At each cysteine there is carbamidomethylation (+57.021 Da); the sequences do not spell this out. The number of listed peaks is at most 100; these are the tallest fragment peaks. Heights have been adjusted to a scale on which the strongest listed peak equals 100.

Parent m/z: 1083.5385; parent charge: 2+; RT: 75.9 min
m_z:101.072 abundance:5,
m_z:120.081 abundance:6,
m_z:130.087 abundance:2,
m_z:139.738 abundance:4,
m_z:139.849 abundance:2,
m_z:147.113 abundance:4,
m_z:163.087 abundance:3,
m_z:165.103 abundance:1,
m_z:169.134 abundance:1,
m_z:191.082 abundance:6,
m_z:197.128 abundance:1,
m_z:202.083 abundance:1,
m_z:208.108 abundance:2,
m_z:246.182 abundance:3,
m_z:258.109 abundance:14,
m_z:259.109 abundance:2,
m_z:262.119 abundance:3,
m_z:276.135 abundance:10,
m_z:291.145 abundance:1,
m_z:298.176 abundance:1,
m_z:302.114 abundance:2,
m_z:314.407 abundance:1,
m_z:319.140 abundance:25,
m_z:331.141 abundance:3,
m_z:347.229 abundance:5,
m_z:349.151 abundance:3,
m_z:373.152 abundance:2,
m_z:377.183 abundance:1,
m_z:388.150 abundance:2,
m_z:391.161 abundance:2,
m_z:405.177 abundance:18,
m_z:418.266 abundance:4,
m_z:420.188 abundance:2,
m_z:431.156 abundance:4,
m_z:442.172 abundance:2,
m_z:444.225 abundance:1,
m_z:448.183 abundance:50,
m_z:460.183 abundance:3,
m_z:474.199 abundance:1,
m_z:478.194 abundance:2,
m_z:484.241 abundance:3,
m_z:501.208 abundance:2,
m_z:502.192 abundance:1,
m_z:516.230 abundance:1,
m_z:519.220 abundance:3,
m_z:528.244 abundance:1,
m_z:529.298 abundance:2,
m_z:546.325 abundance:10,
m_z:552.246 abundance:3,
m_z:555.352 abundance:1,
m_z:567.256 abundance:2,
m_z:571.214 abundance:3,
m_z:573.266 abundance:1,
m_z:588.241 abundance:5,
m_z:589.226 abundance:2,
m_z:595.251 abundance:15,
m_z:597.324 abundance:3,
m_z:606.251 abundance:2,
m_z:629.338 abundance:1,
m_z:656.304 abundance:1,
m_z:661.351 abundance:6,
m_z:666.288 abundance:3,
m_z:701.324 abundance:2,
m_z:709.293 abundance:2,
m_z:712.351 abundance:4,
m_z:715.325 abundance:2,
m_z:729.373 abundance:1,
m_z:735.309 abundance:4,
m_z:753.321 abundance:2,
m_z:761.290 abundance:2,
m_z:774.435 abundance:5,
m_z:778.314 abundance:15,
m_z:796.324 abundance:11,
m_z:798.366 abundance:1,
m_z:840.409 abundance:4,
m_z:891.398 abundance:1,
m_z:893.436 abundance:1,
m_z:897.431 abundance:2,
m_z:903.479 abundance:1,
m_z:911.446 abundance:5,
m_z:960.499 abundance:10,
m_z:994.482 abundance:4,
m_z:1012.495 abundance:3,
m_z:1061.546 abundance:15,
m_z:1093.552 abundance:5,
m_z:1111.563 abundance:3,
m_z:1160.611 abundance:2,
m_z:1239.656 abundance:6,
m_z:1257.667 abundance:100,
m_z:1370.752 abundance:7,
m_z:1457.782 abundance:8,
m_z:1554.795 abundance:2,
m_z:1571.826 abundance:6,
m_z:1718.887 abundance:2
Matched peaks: y_1 (147.11), y_2 (246.18), y_3 (347.23), y_4 (418.27), y_5 (546.33), y_6 (661.35), y_7 (774.44), y_8 (903.48), y_9 (960.50), y_10 (1061.55), y_11 (1160.61), y_12 (1257.67), y_12++ (629.34), y_13 (1370.75), y_14 (1457.78), y_15 (1571.83), y_16 (1718.89), b_1 (191.08), b_2 (319.14), b_3 (448.18), b_4 (595.25), b_5 (709.29), b_6 (796.32), y_1-NH3 (130.09), y_5-NH3 (529.30), y_12-H2O (1239.66), y_15-NH3 (1554.80), b_2-NH3 (302.11), b_3-NH3 (431.16), b_6-H2O (778.31), b_7-H2O (891.40), a_1 (163.09), a_2 (291.15), a_3 (420.19), a_4 (567.26), int(PV-CO) (169.13), int(PV) (197.13), int(NS) (202.08), int(QE) (258.11), int(FN) (262.12), int(SLP) (298.18), int(FNS-H2O) (331.14), int(FNS) (349.15), int(EFN-H2O) (373.15), int(EFN) (391.16), int(QEF) (405.18), int(EFNS) (478.19), int(PVTGE) (484.24), int(QEFN) (519.22), int(PVTGEL) (597.32), immonium Q (101.07), immonium F (120.08)
Candidate: [Carbamyl]-FQEFNSLPVTGELDQATVK (prob. 90%)
Modifications: carbamylation on the N-terminus; Monoisotopic mass: 2165.0641 Da; Cleavages seen: 18 of 18; Measured neutral mass: 2165.062 Da

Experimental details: Sample from Actinia fragacea. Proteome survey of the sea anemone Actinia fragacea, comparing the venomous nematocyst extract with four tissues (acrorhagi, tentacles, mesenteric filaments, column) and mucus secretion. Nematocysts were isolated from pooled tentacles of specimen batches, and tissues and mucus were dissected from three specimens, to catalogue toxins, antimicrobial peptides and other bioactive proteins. Proteolytic enzyme: trypsin. Acquisition details: instrument Q Exactive HF, fragmentation HCD.